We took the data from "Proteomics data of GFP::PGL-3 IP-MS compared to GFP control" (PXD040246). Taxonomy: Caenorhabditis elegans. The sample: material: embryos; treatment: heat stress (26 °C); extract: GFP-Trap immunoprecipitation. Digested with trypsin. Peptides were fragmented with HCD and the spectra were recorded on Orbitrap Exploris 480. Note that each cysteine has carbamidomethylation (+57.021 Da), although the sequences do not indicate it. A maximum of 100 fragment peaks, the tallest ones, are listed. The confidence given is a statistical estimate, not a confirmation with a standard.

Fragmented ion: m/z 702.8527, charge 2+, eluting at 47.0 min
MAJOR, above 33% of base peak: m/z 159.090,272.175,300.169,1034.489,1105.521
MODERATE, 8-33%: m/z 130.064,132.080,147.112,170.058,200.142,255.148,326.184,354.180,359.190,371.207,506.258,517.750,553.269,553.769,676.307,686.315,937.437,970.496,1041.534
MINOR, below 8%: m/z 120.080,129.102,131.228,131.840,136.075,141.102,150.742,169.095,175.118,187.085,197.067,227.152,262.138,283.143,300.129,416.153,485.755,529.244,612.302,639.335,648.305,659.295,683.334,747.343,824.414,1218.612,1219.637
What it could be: {"WLAPNGM(ox)LFPDK": 0.99}
Modified residues: oxidation on M7 | Monoisotopic mass: 1403.6908 Da | Intensity explained: 70% | Backbone bonds with an ion: 8 of 11 | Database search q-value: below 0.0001 | Taxon: Caenorhabditis elegans | Observed mass: 1403.691 Da | Residues whose order the peaks leave open: N5-L8
Ion assignments: 147.112 [y1 +K]; 262.138 [y2 +D]; 359.190 [y3 +P]; 506.258 [y4 +F]; 937.437 [y8]; 1034.489 [y9 +P]; 517.750 [y9^2+]; 1105.521 [y10 +A]; 553.269 [y10^2+]; 1218.612 [y11 +L]; 300.169 [b2 +WL]; 371.207 [b3 +A]; 129.102 [y1-18]; 970.496 [y9-64]; 1041.534 [y10-64]; 272.175 [a2]; 141.102 [int AP-28]; 169.095 [int AP]; 529.244 [int PNGM(ox)L]; 676.307 [int PNGM(ox)LF]; 120.080 [imm. F]; 159.090 [imm. W]; 553.769 [y10^2+ M+1]